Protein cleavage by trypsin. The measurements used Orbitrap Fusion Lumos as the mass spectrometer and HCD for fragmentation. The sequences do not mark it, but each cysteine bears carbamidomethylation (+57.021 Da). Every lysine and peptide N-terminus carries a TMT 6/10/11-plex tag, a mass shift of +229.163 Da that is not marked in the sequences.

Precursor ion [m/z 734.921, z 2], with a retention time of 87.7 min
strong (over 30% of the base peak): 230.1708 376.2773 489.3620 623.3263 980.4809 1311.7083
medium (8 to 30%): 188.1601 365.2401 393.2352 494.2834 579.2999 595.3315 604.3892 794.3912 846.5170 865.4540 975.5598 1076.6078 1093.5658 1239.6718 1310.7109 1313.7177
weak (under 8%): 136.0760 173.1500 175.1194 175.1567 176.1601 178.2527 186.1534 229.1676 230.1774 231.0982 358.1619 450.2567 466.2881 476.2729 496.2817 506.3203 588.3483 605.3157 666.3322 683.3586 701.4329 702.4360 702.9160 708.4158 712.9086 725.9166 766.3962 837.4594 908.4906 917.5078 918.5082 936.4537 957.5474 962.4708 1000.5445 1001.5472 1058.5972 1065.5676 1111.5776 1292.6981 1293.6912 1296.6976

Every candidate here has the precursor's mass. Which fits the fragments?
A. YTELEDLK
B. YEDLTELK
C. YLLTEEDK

The answer is A.

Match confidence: 99%
Peak annotations:
376.2773: y1
489.3620: y2
604.3892: y3
846.5170: y5
975.5598: y6
1076.6078: y7
393.2352: b1
494.2834: b2
623.3263: b3
865.4540: b5
980.4809: b6
1093.5658: b7
957.5474: y6-H2O
1058.5972: y7-H2O
476.2729: b2-H2O
605.3157: b3-H2O
962.4708: b6-H2O
365.2401: a1
466.2881: a2
595.3315: a3
837.4594: a5
1065.5676: a7
725.9166: parent-H2O++
231.0982: int TE
358.1619: int LED
136.0760: Y immonium
230.1708: whole tag